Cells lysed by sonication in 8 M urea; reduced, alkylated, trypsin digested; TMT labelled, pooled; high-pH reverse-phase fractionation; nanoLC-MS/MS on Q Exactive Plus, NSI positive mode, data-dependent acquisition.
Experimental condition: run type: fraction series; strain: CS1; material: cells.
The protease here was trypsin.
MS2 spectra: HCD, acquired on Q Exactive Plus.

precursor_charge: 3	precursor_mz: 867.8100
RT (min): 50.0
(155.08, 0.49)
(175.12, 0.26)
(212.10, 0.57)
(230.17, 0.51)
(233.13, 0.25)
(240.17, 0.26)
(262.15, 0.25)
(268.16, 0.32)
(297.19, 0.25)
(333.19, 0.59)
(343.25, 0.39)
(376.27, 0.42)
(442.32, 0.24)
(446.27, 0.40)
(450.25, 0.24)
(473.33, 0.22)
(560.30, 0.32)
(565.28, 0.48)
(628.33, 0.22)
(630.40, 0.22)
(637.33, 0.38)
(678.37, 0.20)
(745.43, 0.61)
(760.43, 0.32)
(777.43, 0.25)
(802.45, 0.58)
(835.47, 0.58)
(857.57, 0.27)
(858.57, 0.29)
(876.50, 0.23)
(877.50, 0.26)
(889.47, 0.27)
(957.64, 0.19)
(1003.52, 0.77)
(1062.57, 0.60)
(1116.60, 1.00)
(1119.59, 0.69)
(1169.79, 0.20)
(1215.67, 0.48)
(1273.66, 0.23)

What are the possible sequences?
{"[+229.1629]-VLSTN[+0.9840]GPYGPGLVLNENTVIASR": "very high"}

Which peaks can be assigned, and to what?
internal GP = 155.08 | y1 = 175.12 | internal GPG = 212.10 | cleaved tag = 230.17 | y2 = 262.15 | internal PGL = 268.16 | y3 = 333.19 | b2 = 442.32 | y4 = 446.27 | b4 = 630.40 | b5 = 745.43 | y7 = 760.43 | b6 = 802.45 | y8 = 889.47 | y9 = 1003.52 | b8 = 1062.57 | y10 = 1116.60 | b9 = 1119.59 | y11 = 1215.67 | b11 = 1273.66

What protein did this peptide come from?
DUF362 domain-containing protein (E8L03_17335, A0ABX6NIU5), residues 238 to 260.

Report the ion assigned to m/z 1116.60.
Peak at m/z 1116.60, assigned y10: the last 10 residues (LNENTVIASR), charge 1+.

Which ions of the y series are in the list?
y1, y2, y3, y4, y7, y8, y9, y10 and y11.

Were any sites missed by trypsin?
No missed cleavages.